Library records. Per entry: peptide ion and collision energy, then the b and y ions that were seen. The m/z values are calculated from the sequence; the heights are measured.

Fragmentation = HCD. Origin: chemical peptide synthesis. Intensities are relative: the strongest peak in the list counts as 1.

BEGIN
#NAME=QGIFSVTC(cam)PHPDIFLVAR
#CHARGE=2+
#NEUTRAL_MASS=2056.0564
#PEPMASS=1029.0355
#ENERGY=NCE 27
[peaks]
175.1190(0.076) "y1", 246.1561(0.127) "y2", 299.1714(0.215) "b3", 662.8452(0.038) "y11²⁺"
713.3690(0.051) "y12²⁺", 718.4610(0.139) "y6", 762.9032(0.063) "y13²⁺", 806.4193(0.203) "y14²⁺"
879.9534(0.316) "y15²⁺", 893.4186(0.063) "b8", 930.5407(0.633) "y8", 936.4955(0.076) "y16²⁺"
1067.5996(0.076) "y9", 1127.5303(0.139) "b10", 1164.6523(1.000) "y10", 1324.6831(0.354) "y11"
1425.7307(0.494) "y12", 1524.7992(0.051) "y13", 1611.8312(0.063) "y14"
END

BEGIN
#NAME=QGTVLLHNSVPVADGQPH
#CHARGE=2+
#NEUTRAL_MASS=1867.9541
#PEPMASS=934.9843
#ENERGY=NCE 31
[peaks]
156.0768(0.280) "y1", 186.0873(0.030) "b2", 253.1295(1.000) "y2", 287.1350(0.030) "b3"
386.2034(0.030) "b4", 438.2096(0.150) "y4", 499.2875(0.030) "b5", 553.2365(0.060) "y5"
612.3715(0.020) "b6", 624.2736(0.080) "y6", 629.3022(0.030) "y12²⁺", 742.3862(0.020) "y14²⁺"
749.4304(0.060) "b7", 820.3948(0.370) "y8", 863.4734(0.020) "b8", 919.4632(0.040) "y9"
950.5054(0.040) "b9", 1006.4952(0.060) "y10", 1049.5739(0.120) "b10", 1120.5382(0.090) "y11"
1257.5970(0.120) "y12", 1370.6812(0.050) "y13", 1616.8391(0.050) "b16"
END

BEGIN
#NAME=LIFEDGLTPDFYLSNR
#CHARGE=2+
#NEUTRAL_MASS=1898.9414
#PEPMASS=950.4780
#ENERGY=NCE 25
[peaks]
227.1754(0.130) "b2", 374.2438(0.040) "b3", 376.1939(0.080) "y3", 489.2780(0.070) "y4"
503.2864(0.030) "b4", 618.3134(0.050) "b5", 652.3413(0.050) "y5", 675.3348(0.080) "b6"
788.4189(0.110) "b7", 799.4097(0.060) "y6", 837.3939(0.100) "y14²⁺", 889.4666(0.100) "b8"
1011.4894(1.000) "y8", 1112.5371(0.540) "y9", 1225.6212(0.080) "y10", 1282.6426(0.200) "y11"
1397.6696(0.200) "y12", 1526.7122(0.120) "y13", 1673.7805(0.120) "y14"
END

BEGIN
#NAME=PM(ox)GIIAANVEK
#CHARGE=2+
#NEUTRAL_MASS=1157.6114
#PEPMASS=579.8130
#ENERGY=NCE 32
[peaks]
147.1128(0.340) "y1", 245.0954(0.570) "b2", 276.1554(0.300) "y2", 302.1169(0.210) "b3"
375.2238(0.130) "y3", 415.2010(0.330) "b4", 489.2667(0.150) "y4", 528.2850(0.060) "b5"
560.3038(0.240) "y5", 599.3221(0.140) "b6", 631.3409(0.470) "y6", 670.3593(0.130) "b7"
744.4250(0.780) "y7", 784.4022(0.360) "b8", 857.5091(0.060) "y8", 883.4706(0.120) "b9"
914.5306(1.000) "y9", 1061.5659(0.330) "y10"
END

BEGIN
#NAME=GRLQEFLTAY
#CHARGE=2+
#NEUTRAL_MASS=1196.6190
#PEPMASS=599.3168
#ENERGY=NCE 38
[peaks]
182.0812(1.000) "y1", 214.1299(0.050) "b2", 253.1183(0.380) "y2", 292.6612(0.040) "b5²⁺"
327.2139(0.050) "b3", 354.1660(0.040) "y3", 366.1954(0.040) "b6²⁺", 455.2725(0.130) "b4"
473.2613(0.070) "b8²⁺", 584.3151(0.760) "b5", 731.3835(0.850) "b6", 844.4676(0.450) "b7"
945.5153(0.340) "b8", 1016.5524(0.140) "b9"
END

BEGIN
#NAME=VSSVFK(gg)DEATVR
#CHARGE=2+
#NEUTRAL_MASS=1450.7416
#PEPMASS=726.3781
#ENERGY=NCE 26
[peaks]
175.1190(0.190) "y1", 187.1077(0.120) "b2", 274.1397(0.110) "b3", 373.2082(0.160) "b4"
375.2350(0.130) "y3", 446.2722(0.100) "y4", 540.2776(0.440) "y8²⁺", 575.3148(0.200) "y5"
589.8118(0.300) "y9²⁺", 633.3279(0.550) "y10²⁺", 676.8439(0.330) "y11²⁺", 690.3417(0.600) "y6"
762.4145(0.160) "b6", 932.4796(0.560) "y7", 1079.5480(1.000) "y8", 1178.6165(0.140) "y9"
END

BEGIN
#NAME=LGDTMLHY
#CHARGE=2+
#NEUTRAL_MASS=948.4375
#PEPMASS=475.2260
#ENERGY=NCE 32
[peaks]
171.1128(0.210) "b2", 182.0812(0.060) "y1", 286.1397(0.070) "b3", 319.1401(1.000) "y2"
387.1874(0.030) "b4", 432.2242(0.210) "y3", 518.2279(0.070) "b5", 563.2646(0.090) "y4"
664.3123(0.160) "y5", 779.3392(0.200) "y6", 836.3607(0.640) "y7"
END

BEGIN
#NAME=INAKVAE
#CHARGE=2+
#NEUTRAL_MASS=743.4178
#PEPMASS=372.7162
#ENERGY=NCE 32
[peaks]
148.0604(1.000) "y1", 219.0975(0.348) "y2", 228.1343(0.348) "b2", 299.1714(0.109) "b3"
318.1660(0.217) "y3", 446.2609(0.696) "y4", 517.2980(0.652) "y5", 526.3348(0.065) "b5"
631.3409(0.674) "y6"
END

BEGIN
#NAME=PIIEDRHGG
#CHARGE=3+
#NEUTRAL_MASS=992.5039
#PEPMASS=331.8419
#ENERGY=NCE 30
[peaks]
133.0608(0.110) "y2", 211.1441(0.120) "b2", 213.6140(0.070) "y4²⁺", 270.1197(0.130) "y3"
271.1275(0.070) "y5²⁺", 335.6488(0.060) "y6²⁺", 362.7030(0.040) "b6²⁺", 392.1908(0.220) "y7²⁺"
426.2208(0.170) "y4", 448.7329(0.040) "y8²⁺", 541.2477(0.310) "y5", 670.2903(1.000) "y6"
783.3744(0.360) "y7"
END